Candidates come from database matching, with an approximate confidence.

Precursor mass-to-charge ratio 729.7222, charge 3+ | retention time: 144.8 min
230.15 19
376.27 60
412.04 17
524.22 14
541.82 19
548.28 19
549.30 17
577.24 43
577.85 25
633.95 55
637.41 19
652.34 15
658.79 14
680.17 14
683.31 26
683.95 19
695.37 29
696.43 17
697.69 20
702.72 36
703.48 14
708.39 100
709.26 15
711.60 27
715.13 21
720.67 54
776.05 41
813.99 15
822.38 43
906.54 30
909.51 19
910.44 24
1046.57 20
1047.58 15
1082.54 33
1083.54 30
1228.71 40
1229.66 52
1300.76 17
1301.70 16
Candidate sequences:
1) [TMT6plex]-EAALSYM[Oxidation]AALVNANM[Oxidation]K[TMT6plex] (0.90)
Chemical formula: C89[13C]8H161N21[15N]2O29S2
Calculated monoisotopic mass: 2186.1481 Da
Matched intensity: 45%
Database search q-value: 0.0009
Precursor neutral mass: 2186.145 Da
Residues whose order the peaks leave open: E1-A8, N14-M15
Fragment ions: y4 (708.39), y1 (376.27), b10^2 (633.95), b9^2 (577.24), y5 (822.38), b13^2 (776.05), b8 (1082.54), b15^2 (906.54), b11^2 or b5-H2O (683.31), b8^2 (541.82), y3 (637.41), y5^2 or b2-H2O (412.04), y4 13C (709.26)

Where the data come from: The sample originates from Mus musculus. Protease for the digest: trypsin. Instrument and fragmentation method: Orbitrap Fusion Lumos, CID. Fragment tolerance: 0.5 m/z.